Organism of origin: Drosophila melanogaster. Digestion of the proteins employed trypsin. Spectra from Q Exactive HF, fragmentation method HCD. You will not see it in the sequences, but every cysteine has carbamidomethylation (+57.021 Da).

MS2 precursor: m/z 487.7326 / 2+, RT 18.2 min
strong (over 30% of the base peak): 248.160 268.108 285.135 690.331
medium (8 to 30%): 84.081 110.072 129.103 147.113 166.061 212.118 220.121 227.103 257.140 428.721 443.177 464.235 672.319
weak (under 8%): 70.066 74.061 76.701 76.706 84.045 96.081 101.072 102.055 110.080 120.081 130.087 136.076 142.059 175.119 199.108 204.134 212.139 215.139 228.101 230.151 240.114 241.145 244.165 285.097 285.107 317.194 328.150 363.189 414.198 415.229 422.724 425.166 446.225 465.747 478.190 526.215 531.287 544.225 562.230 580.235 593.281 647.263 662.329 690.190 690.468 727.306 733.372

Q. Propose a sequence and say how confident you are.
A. FHPETDTK
Probability correct: 0.99

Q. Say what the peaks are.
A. 70.066 -> imm(P), 74.061 -> imm(T), 84.045 -> imm(E-H2O), 84.081 -> imm(K-NH3), 102.055 -> imm(E), 110.072 -> imm(H), 120.081 -> imm(F), 129.103 -> y(1)-H2O, 130.087 -> y(1)-NH3, 147.113 -> y(1), 199.108 -> PE-CO internal, 227.103 -> PE internal, 230.151 -> y(2)-H2O, 248.160 -> y(2), 257.140 -> a(2), 285.135 -> b(2), 328.150 -> PET internal, 363.189 -> y(3), 414.198 -> y(7)²⁺, 443.177 -> PETD internal, 446.225 -> y(4)-H2O, 464.235 -> y(4), 544.225 -> PETDT internal, 593.281 -> y(5), 672.319 -> y(6)-H2O, 690.331 -> y(6), 727.306 -> b(6)

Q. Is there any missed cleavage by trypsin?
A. Missed cleavages: none.

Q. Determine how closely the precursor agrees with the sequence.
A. Referenced to the computed m/z of 487.7325, the error is +0.1 ppm.

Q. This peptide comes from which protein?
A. Large ribosomal subunit protein mL50 (mRpL50, Q9V3E3), residues 149 to 156.